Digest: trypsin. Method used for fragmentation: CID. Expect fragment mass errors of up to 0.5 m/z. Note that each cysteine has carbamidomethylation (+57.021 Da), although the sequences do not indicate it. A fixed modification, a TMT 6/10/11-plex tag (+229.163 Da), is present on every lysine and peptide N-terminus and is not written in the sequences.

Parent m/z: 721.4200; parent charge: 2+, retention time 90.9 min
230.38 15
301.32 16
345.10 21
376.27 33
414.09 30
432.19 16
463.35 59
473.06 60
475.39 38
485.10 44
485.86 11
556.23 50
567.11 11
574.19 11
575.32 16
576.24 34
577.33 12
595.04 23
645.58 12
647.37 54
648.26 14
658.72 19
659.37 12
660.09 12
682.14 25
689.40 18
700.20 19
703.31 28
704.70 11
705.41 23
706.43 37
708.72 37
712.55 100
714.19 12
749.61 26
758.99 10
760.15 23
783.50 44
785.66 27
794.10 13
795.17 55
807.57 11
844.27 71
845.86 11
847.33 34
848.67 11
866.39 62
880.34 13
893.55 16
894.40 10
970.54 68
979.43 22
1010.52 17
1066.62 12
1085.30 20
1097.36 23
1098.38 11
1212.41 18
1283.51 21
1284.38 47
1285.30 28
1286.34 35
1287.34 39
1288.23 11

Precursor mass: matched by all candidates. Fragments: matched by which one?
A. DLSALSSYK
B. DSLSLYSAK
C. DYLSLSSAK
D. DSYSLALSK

D = DSYSLALSK. b and y ions matched in the spectrum: 5 for A, 6 for B, 5 for C and 16 for D.

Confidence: 99%
Fragment assignments: prec-H2O++ (712.55); b6+ (866.39); y2+ (463.35); b5+ (795.17); y4+ (647.37); y6+ (847.33); y3+ (576.24); y1+ (376.27); b2-H2O+ (414.09); b4+ (682.14); b3+ (595.04); y8+ (1097.36); b7+ (979.43); b1+ (345.10); y7+ (1010.52); b2+ (432.19); y4+ isotope (648.26); b8+ (1066.62); a3+ (567.11); y8+ isotope (1098.38)